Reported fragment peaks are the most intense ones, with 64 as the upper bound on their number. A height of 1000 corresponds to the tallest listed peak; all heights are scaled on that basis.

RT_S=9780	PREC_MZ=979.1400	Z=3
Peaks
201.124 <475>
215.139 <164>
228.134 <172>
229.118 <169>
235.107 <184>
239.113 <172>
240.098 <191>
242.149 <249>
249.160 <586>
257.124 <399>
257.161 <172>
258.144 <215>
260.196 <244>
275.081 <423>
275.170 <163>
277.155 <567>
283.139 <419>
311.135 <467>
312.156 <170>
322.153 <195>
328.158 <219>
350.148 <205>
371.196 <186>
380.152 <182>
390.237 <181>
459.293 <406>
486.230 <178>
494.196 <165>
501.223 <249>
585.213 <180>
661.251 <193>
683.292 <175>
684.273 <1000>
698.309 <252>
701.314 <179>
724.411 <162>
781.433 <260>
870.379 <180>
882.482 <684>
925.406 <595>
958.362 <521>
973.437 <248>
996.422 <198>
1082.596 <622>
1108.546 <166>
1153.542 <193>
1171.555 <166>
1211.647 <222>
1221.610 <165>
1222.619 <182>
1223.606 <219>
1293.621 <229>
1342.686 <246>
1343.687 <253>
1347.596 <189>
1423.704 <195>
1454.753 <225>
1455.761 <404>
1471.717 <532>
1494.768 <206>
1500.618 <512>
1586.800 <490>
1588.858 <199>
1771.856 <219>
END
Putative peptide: QGAAC(+57.02)NVWYLNSVEMESLTGHQAIQK with an M+1 precursor (0.90)
Formula: C126H196N36O41S2
Calculated mass: 2933.3800 Da
Protein match: Tensin-3 (TNS3, Q68CZ2)
Residues: 1307-1332
Precursor neutral mass: 2934.398 Da (M+1 peak)
Fragment assignments: 239.113 b3-18, 240.098 b3-17, 257.124 b3, 257.161 y2-18, 258.144 y2-17, 275.170 y2, 311.135 b4-17, 328.158 b4, 459.293 y4, 585.213 b6-17, 683.292 b7-18, 684.273 b7-17, 701.314 b7, 724.411 y6, 781.433 y7, 882.482 y8, 1082.596 y10, 1108.546 y19-18^2+, 1211.647 y11, 1342.686 y12, 1343.687 y12 M+1, 1347.596 b12-17, 1471.717 y13, 1771.856 y16

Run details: The sample comes from Homo sapiens. Recorded for this sample: material: colon mucosa biopsy (sigmoid); clinical group: healthy control; method: nanoLC C18, Q Exactive Plus, positive DDA, label-free. Proteins were cut into peptides with trypsin. Fragmentation | HCD.